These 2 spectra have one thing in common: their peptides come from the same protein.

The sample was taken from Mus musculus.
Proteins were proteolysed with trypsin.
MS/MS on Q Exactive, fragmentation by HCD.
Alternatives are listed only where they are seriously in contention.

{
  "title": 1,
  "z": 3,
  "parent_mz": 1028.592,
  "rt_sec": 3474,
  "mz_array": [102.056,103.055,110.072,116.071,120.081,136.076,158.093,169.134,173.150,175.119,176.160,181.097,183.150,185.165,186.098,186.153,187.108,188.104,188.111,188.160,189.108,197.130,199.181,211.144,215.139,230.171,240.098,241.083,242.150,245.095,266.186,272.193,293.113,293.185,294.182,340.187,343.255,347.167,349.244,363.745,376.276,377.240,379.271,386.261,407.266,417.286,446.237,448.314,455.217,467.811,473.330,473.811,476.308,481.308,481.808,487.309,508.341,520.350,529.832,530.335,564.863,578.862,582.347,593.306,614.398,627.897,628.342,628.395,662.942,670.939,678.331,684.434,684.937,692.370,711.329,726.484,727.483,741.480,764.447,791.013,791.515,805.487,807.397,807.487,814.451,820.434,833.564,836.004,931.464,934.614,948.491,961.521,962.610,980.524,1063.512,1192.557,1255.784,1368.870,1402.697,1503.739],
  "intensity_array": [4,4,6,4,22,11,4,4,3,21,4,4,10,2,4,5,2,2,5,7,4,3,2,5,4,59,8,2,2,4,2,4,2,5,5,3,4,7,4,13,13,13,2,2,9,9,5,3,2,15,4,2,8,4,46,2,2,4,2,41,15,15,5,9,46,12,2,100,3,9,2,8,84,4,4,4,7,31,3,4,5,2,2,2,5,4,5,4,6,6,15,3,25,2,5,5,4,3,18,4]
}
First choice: (+229.16)-FVK(+229.16)EPPVLIVTPLEDQQVFVGDR
P(correct): 99%
Peak annotations:
mz,ion
628.395,b7^2
684.937,b8^2
230.171,cleaved tag
481.808,b4^2
530.335,b5^2
741.480,b9^2
962.610,b4
120.081,imm. F
175.119,y1
1402.697,y12
578.862,b6^2
948.491,y8
377.240,b1
183.150,internal-PL-CO
593.306,y5
417.286,b3^2
407.266,internal-PPVL
476.308,b2
347.167,y3
934.614,a4
931.464,y8-NH3
1192.557,y10
294.182,internal-PPV
833.564,b3
211.144,internal-PL
791.515,b10^2 13C
446.237,y4
1063.512,y9
1503.739,y13
520.350,internal-PPVLI
791.013,b10^2
169.134,internal-PV-CO
349.244,a1
820.434,y7
692.370,y6
102.056,imm. E
711.329,internal-PLEDQQ
1255.784,b7
158.093,y1-NH3
340.187,internal-PLE
448.314,a2
1368.870,b8
197.130,internal-PV
455.217,internal-PLED
487.309,internal-K(+229.16)E

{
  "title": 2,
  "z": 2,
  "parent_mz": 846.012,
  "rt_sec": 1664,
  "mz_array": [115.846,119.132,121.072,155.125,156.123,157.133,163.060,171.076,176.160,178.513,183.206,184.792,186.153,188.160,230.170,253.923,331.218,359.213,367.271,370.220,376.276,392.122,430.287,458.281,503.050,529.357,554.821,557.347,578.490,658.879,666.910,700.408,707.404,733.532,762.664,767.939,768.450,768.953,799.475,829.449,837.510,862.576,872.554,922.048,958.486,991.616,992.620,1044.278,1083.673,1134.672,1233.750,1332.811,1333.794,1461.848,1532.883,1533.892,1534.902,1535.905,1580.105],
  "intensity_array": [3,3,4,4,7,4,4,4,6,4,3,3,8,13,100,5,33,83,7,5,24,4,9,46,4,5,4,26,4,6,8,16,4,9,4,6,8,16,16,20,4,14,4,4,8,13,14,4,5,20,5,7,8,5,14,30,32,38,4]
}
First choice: (+229.16)-EVVE(+14.02)EEK(+229.16)K(+229.16)
P(correct): 90%
Peak annotations:
mz,ion
230.170,cleaved tag
359.213,b1
458.281,b2
331.218,a1
557.347,b3
376.276,y1
1134.672,y5
829.449,b5
700.408,b4
862.576,y3
992.620,y4 13C
991.616,y4
430.287,a2
733.532,y2
666.910,y7^2
958.486,b6
1332.811,y7
1233.750,y6
529.357,a3

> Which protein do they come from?
Myosin-binding protein C, fast-type (Mybpc2, Q5XKE0).

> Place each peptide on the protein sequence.
EVVEEEKK (188-195), FVKEPPVLIVTPLEDQQVFVGDR (335-357).

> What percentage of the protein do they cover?
Covered residues: 31/1136 (3%).